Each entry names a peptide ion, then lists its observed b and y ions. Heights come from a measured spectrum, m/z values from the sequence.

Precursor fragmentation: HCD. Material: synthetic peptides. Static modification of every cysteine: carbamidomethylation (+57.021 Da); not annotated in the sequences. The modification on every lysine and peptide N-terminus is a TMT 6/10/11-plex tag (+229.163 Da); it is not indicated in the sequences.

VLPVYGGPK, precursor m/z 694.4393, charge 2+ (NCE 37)
329.239	100	b1
375.721	1	y5^2
376.276	9	y1
442.323	84	b2
473.328	27	y2
473.782	4	y7^2
530.350	21	y3
539.375	5	b3
587.371	39	y4
638.444	14	b4
750.435	39	y5
801.507	8	b5
849.503	9	y6
858.529	5	b6
915.550	5	b7
946.556	78	y7
1059.640	19	y8

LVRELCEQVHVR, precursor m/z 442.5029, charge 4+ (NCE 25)
175.119	11	y1
206.127	33	y3^2
274.187	33	y2
411.246	89	y3
420.779	11	b5^2
500.794	33	b6^2
510.315	33	y4
565.315	67	b7^2
629.345	100	b8^2
678.879	22	b9^2

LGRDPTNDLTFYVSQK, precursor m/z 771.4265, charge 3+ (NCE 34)
252.671	1	y2^2
278.692	2	b3^2
296.187	3	y3^2
336.206	40	b4^2
343.254	4	b1
376.276	29	y1
427.253	1	y5^2
435.256	2	b6^2
492.277	5	b7^2
500.787	3	y6^2
504.334	20	y2
549.791	100	b8^2
556.377	2	b3
591.366	87	y3
606.333	23	b9^2
656.857	41	b10^2
671.404	11	b4
690.435	47	y4
722.388	4	y10^2
730.391	44	b11^2
811.922	41	b12^2
853.498	28	y5
861.457	14	b13^2
904.973	3	b14^2
969.002	2	b15^2
985.513	2	y15^2
1000.567	12	y6
1098.574	5	b8
1101.614	8	y7
1211.658	2	b9
1214.698	7	y8
1312.706	2	b10
1459.774	2	b11

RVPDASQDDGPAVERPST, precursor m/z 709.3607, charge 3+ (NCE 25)
349.213	55	b4^2
549.791	36	b8^2
589.294	9	y5
607.304	100	b9^2
635.815	18	b10^2
913.474	36	y9
1028.501	18	y10

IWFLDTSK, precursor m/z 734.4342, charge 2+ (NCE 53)
343.254	100	b1
376.276	18	y1
463.308	12	y2
529.334	20	b2
564.355	12	y3
676.402	5	b3
679.382	4	y4
792.466	2	y5
904.513	2	b5

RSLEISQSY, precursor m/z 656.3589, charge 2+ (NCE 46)
182.081	56	y1
269.113	15	y2
358.219	100	b4^2
386.271	16	b1
414.761	8	b5^2
458.277	11	b6^2
473.303	7	b2
522.306	3	b7^2
586.387	14	b3
715.430	81	b4
828.514	7	b5
915.546	10	b6
1043.605	2	b7

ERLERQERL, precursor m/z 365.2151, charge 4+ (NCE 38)
132.102	8	y1
258.161	100	b2^2
288.203	31	y2
305.185	11	b5^3
314.703	15	b3^2
347.872	7	b6^3
351.206	17	y5^2
359.213	23	b1
367.216	7	y8^3
379.224	44	b4^2
390.886	27	b7^3
415.728	77	y6^2
417.246	27	y3
442.919	3	b8^3
457.274	20	b5^2
472.270	28	y7^2
545.304	24	y4
585.825	16	b7^2
757.441	4	b4

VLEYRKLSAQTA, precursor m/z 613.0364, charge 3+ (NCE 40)
191.103	41	y2
319.161	4	y3
329.239	80	b1
442.323	56	b2
445.768	11	b5^2
552.340	2	y8^2
571.365	100	b3
624.397	4	b6^2
633.872	75	y9^2
698.393	4	y10^2
724.456	9	b8^2
734.429	12	b4
754.935	19	y11^2
759.974	11	b9^2
824.003	9	b10^2
874.527	4	b11^2
890.530	7	b5
947.572	6	y7